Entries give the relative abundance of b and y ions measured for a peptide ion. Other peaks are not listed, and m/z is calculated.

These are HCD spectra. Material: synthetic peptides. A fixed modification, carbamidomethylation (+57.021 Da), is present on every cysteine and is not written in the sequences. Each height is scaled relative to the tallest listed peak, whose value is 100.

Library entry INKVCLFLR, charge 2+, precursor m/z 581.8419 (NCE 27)
175.119 -> 11 [y1], 228.134 -> 22 [b2]
288.203 -> 5 [y2], 356.229 -> 15 [b3]
435.271 -> 10 [y3], 455.298 -> 27 [b4]
468.278 -> 87 [y7(2+)], 525.300 -> 87 [y8(2+)]
548.355 -> 12 [y4], 615.328 -> 4 [b5]
708.386 -> 100 [y5], 728.412 -> 2 [b6]
807.455 -> 96 [y6], 875.481 -> 3 [b7]
935.549 -> 41 [y7], 988.565 -> 2 [b8]
1049.592 -> 8 [y8]

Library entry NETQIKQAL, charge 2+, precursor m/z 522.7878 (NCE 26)
132.102 -> 29 [y1], 203.139 -> 27 [y2]
244.093 -> 83 [b2], 331.198 -> 7 [y3]
345.140 -> 16 [b3], 401.245 -> 10 [y7(2+)]
421.722 -> 14 [b7(2+)], 457.241 -> 16 [b8(2+)]
459.293 -> 50 [y4], 465.766 -> 2 [y8(2+)]
473.199 -> 16 [b4], 572.377 -> 38 [y5]
586.283 -> 22 [b5], 700.435 -> 32 [y6]
714.378 -> 10 [b6], 801.483 -> 100 [y7]
842.437 -> 26 [b7], 913.474 -> 28 [b8]
930.525 -> 3 [y8]

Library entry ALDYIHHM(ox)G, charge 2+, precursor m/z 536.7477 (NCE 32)
185.128 -> 47 [b2], 223.075 -> 12 [y2]
300.155 -> 46 [b3], 360.134 -> 58 [y3]
387.174 -> 12 [y6(2+)], 444.687 -> 19 [y7(2+)]
463.219 -> 5 [b4], 497.193 -> 55 [y4]
501.229 -> 24 [y8(2+)], 610.277 -> 32 [y5]
713.362 -> 7 [b6], 773.340 -> 28 [y6]
888.367 -> 100 [y7], 1001.451 -> 5 [y8]

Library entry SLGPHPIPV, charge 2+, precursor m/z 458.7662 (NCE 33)
118.086 -> 4 [y1], 201.123 -> 12 [b2]
215.139 -> 100 [y2], 258.145 -> 2 [b3]
295.158 -> 1 [b6(2+)], 330.197 -> 4 [y6(2+)]
351.700 -> 2 [b7(2+)], 425.276 -> 1 [y4]
492.257 -> 20 [b5], 562.335 -> 4 [y5]
589.309 -> 18 [b6], 702.393 -> 41 [b7]
716.409 -> 11 [y7]

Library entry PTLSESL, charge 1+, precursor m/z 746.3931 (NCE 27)
132.102 -> 5 [y1], 199.108 -> 17 [b2]
219.134 -> 9 [y2], 312.192 -> 38 [b3]
348.177 -> 4 [y3], 399.224 -> 38 [b4]
435.209 -> 8 [y4], 528.266 -> 100 [b5]
548.293 -> 30 [y5], 615.298 -> 65 [b6]
649.340 -> 8 [y6]

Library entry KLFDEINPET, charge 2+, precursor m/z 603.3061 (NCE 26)
120.066 -> 12 [y1], 242.186 -> 2 [b2]
249.108 -> 2 [y2], 346.161 -> 46 [y3]
373.708 -> 1 [b6(2+)], 389.255 -> 4 [b3]
430.729 -> 11 [b7(2+)], 460.204 -> 7 [y4]
479.256 -> 7 [b8(2+)], 504.282 -> 5 [b4]
543.777 -> 2 [b9(2+)], 633.324 -> 7 [b5]
746.408 -> 21 [b6], 860.451 -> 100 [b7]
957.504 -> 1 [b8], 1086.547 -> 12 [b9]

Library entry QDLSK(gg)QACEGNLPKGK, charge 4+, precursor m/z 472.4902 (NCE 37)
147.113 -> 12 [y1], 204.134 -> 36 [y2]
215.145 -> 6 [y4(2+)], 244.093 -> 9 [b2]
271.687 -> 3 [y5(2+)], 332.229 -> 16 [y3]
357.177 -> 6 [b3], 357.219 -> 5 [y7(2+)]
429.282 -> 100 [y4], 443.225 -> 16 [b7(2+)]
501.755 -> 7 [y9(2+)], 537.274 -> 3 [y10(2+)]
542.366 -> 15 [y5], 656.409 -> 7 [y6]
686.347 -> 5 [b5], 713.430 -> 28 [y7]
842.473 -> 16 [y8], 1002.504 -> 5 [y9]
1073.541 -> 3 [y10]

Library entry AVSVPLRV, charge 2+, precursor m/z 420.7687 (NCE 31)
171.113 -> 20 [b2], 242.666 -> 9 [y4(2+)]
258.145 -> 8 [b3], 274.187 -> 2 [y2]
385.250 -> 12 [y7(2+)], 387.271 -> 2 [y3]
484.324 -> 68 [y4], 583.393 -> 9 [y5]
670.425 -> 100 [y6]

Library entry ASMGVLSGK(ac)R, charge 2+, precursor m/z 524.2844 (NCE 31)
159.076 -> 6 [b2], 175.119 -> 5 [y1]
290.117 -> 1 [b3], 301.685 -> 1 [y5(2+)]
345.224 -> 1 [y2], 347.138 -> 14 [b4]
402.246 -> 18 [y3], 445.250 -> 3 [y8(2+)]
446.207 -> 6 [b5], 489.278 -> 57 [y4]
602.362 -> 100 [y5], 701.430 -> 19 [y6]
758.452 -> 68 [y7], 889.492 -> 14 [y8]
976.524 -> 2 [y9]